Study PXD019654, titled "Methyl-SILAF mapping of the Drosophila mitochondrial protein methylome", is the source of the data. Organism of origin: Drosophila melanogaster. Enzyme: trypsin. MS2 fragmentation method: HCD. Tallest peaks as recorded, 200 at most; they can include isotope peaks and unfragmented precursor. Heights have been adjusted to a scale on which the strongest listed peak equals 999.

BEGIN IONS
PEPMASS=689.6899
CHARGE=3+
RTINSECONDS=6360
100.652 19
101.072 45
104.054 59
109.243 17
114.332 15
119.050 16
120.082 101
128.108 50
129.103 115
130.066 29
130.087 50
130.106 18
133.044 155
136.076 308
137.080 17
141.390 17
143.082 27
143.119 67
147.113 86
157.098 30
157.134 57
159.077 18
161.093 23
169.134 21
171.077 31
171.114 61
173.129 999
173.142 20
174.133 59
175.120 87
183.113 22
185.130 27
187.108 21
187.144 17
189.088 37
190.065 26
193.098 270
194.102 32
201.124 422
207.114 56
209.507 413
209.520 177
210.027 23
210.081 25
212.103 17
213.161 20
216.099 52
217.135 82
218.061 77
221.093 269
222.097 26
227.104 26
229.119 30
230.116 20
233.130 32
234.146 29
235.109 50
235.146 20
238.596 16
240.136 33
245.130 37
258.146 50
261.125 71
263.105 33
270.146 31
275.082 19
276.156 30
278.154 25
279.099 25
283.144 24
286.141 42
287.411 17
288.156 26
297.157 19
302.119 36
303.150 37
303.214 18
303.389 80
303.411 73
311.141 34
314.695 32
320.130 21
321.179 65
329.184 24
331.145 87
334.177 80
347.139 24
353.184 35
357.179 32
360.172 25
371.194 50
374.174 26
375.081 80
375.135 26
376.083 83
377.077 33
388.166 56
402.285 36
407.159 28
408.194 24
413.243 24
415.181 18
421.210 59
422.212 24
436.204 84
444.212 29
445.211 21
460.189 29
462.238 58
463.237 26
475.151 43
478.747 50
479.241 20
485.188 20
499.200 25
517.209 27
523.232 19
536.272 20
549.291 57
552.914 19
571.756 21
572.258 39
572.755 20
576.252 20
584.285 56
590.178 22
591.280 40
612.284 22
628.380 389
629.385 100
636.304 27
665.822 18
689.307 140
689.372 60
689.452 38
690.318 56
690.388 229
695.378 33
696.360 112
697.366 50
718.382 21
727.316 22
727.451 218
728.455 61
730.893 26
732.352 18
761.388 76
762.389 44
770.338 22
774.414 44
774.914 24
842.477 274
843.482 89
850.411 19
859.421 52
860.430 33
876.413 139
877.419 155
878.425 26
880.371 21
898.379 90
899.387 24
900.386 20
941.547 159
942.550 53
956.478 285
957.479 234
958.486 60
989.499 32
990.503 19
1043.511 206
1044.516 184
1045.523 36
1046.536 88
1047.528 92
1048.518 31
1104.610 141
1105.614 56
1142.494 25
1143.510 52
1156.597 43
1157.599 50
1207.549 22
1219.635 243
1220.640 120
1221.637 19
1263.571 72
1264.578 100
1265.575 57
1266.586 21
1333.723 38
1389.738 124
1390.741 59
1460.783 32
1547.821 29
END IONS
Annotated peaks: 175.120 is y1+ | 303.214 is y2+ | 402.285 is y3+ | 628.380 is y5+ | 314.695 is y5++ | 727.451 is y6+ | 842.477 is y7+ | 941.547 is y8+ | 1104.610 is y9+ | 1219.635 is y10+ | 1389.738 is y12+ | 695.378 is y12++ | 1460.783 is y13+ | 730.893 is y13++ | 1547.821 is y14+ | 774.414 is y14++ | 201.124 is b2+ | 288.156 is b3+ | 183.113 is b2-H2O+ | 270.146 is b3-H2O+ | 371.194 is b4-H2O+ | 173.129 is a2+ | 216.099 is int SAG | 286.141 is int GID | 302.119 is int STM-H2O | 320.130 is int STM | 329.184 is int SAGI | 347.139 is int MSAG | 357.179 is int AGID | 407.159 is int STMS | 104.054 is Imm-M | 136.076 is Imm-Y | 137.080 is Imm-Y M+1 | 174.133 is a2+ M+1 | 629.385 is y5+ M+1 | 728.455 is y6+ M+1 | 774.914 is y14++ M+1 | 843.482 is y7+ M+1 | 942.550 is y8+ M+1 | 1105.614 is y9+ M+1 | 1220.640 is y10+ M+1 | 1221.637 is y10+ M+2 | 1390.741 is y12+ M+1
Putative peptide: SISTMSAGIDYVDVPEVKR [99%]
Calculated monoisotopic mass: 2066.0354 Da
Cleavages seen: 14 of 18
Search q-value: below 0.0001
Residues whose order the peaks leave open: S1-I2, T4-M5, G8-I9, P15-E16
Another precursor seems to contribute: IGC[+57.0215]GIDGLEWEK, charge 2, m/z 688.84; its peaks: 147.113 is y1+ | 171.114 is b2+ | 276.156 is y2+ | 331.145 is b3+ | 388.166 is b4+ | 462.238 is y3+ | 591.280 is y4+ | 761.388 is y6+ | 876.413 is y7+ | 989.499 is y8+ | 1263.571 is y11+